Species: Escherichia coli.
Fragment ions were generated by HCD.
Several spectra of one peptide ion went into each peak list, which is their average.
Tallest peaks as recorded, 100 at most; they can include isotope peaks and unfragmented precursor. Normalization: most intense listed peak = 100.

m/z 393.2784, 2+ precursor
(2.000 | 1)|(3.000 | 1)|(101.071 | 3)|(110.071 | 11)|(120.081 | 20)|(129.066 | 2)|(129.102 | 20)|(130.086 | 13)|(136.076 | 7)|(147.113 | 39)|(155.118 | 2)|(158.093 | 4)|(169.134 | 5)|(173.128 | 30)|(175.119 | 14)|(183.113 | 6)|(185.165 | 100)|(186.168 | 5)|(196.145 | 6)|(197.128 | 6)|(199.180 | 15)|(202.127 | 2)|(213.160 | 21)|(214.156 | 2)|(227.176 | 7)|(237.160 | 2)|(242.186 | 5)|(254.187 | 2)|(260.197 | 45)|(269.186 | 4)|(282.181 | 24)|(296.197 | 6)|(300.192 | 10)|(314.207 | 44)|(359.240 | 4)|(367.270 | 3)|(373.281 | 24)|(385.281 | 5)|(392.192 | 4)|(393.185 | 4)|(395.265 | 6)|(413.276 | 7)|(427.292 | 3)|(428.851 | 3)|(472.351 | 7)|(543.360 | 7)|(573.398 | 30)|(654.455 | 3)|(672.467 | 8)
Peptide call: LVTVIIK (firm, 99%)
Modifications: none
Formula: C38H72N8O9
Intensity explained: 75%
Backbone bonds with an ion: 6 of 6
Protein: Nitrogen regulatory protein GlnK (glnK, P0AC55)
Location: 3-9
Protein's organism: Escherichia coli
Fragment ions:
129.10: y1-H2O
130.09: y1-NH3
147.11: y1
185.17: a2
186.17: a2 13C
199.18: int. II-CO
213.16: b2
227.18: int. II
242.19: y2-H2O
260.20: y2
282.18: int. VTV-H2O
296.20: b3-H2O
300.19: int. VTV
314.21: b3
373.28: y3
385.28: a4
395.27: b4-H2O
413.28: b4
427.29: int. TVII
472.35: y4
573.40: y5
654.46: y6-H2O
672.47: y6